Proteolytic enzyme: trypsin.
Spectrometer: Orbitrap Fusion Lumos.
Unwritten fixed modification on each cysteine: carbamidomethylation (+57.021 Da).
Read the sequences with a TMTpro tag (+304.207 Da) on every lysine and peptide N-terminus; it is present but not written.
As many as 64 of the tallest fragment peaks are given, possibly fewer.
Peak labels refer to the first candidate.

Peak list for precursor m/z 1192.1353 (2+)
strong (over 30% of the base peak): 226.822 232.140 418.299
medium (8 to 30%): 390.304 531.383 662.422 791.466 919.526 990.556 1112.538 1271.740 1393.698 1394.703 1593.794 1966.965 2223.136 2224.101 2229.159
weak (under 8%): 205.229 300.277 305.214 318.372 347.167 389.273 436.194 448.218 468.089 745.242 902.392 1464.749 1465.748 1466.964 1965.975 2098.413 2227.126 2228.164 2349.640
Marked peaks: 232.14 y2, 305.21 cleaved tag, 347.17 y3, 390.30 a1, 418.30 b1, 448.22 y4, 531.38 b2, 662.42 b3, 791.47 b4, 902.39 y7, 919.53 b5, 990.56 b6, 1112.54 y9, 1271.74 b9, 1393.70 y12, 1394.70 y12 M+1, 1464.75 y13, 1465.75 y13 M+1, 1965.98 y17, 1966.97 y17 M+1
Best match: ILMEQAPIAPIYQYTN(+0.98)GR (99%)
PTMs: deamidation on N16; Molecular formula: C102[13C]7H172N24[15N]2O31S; Monoisotopic mass: 2382.2578 Da; Precursor mass error: -0.7 ppm; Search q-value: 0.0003; Observed mass: 2382.256 Da